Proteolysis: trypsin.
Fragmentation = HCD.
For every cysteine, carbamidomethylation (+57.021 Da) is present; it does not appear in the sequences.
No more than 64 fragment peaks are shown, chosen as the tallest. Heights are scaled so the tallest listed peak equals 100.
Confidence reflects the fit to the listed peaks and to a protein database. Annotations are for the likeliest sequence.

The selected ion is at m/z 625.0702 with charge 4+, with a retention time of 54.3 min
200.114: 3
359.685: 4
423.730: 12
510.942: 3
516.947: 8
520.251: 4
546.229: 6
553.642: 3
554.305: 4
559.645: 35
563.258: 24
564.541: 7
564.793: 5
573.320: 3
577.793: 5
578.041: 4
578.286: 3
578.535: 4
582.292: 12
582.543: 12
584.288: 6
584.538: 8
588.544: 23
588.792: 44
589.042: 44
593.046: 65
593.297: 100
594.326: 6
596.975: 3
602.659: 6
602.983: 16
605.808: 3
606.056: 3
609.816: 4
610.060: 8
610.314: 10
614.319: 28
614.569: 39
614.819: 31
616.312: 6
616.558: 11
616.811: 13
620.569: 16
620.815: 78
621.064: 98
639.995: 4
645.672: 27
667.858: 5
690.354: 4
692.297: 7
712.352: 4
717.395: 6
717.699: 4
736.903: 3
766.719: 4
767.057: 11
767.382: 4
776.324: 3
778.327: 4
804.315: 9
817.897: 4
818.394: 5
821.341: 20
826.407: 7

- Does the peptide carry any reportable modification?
  Yes, carbamylation on the N-terminus.

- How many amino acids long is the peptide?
  Residues: 20.

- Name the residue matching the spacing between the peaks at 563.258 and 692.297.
  Gap: 129.039 | Match: glutamate (E) | Residue mass: 129.043

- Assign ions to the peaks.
  y(6) at 690.354 | y(7)^2 at 423.730 | y(10)^2 at 594.326 | y(11)^2 at 667.858 | y(12)^2 at 717.395 | y(14)^3 at 559.645 | y(15)^3 at 602.659 | y(16)^3 at 645.672 | y(18)^3 at 717.699 | y(19)^3 at 766.719 | b(1) at 200.114 | b(4) at 563.258 | b(5) at 692.297 | b(6) at 821.341 | b(11)^2 at 712.352 | b(13)^2 at 826.407 | b(4)-NH3 at 546.229 | b(6)-NH3 at 804.315 | b(13)-NH3^2 at 817.897 | p-H2O^4 at 620.569 | p-NH3^4 at 620.815 | p-NH3^4 13C at 621.064 | y(19)^3 13C at 767.057 | b(13)-NH3^2 13C at 818.394

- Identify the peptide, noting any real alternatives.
  (carb)-RFTDEESRVFLLDRGNTRDK
Est. probability: 99%